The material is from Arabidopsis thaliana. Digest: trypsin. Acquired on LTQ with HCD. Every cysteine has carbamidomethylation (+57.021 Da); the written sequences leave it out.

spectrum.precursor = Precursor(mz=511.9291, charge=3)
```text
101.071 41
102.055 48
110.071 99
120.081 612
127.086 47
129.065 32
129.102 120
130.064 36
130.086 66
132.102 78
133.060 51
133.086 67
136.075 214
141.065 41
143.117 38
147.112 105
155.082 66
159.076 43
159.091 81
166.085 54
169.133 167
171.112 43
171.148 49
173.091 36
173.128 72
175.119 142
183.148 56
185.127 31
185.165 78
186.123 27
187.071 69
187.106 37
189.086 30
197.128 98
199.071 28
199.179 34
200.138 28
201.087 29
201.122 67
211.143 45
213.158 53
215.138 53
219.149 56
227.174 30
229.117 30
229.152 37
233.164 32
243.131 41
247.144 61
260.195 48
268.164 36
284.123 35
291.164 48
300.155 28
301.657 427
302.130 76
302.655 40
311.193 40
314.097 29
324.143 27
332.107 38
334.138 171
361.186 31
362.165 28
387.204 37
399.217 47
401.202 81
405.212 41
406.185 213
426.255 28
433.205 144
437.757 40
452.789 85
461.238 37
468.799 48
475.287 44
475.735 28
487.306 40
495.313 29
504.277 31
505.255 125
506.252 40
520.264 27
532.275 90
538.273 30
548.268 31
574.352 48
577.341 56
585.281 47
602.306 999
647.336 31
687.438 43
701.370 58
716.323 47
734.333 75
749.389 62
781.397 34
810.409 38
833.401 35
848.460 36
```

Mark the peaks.
120.081 [imm(F)] | 143.117 [internal VA-28] | 159.076 [a2] | 169.133 [internal VP-28] | 171.112 [internal VA] | 175.119 [y1] | 187.071 [b2] | 187.106 [internal VS] | 197.128 [internal VP] | 219.149 [internal FV-28] | 247.144 [internal FV] | 268.164 [internal PVA] | 301.657 [y5^2] | 334.138 [b3] | 401.202 [internal VVSD] | 405.212 [a4] | 406.185 [y3] | 433.205 [b4] | 461.238 [internal DFVV] | 504.277 [a5] | 505.255 [y4] | 506.252 [parent-17^3] | 532.275 [b5] | 585.281 [y5-17] | 602.306 [y5] | 701.370 [y6] | 716.323 [b7-18] | 734.333 [b7] | 833.401 [b8]

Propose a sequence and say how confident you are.
ADFVVSDVVPVACR (confidence 0.99)

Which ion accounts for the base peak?
The peak at m/z 602.306 belongs to y5, i.e. the last 5 residues (PVACR), charge 1+.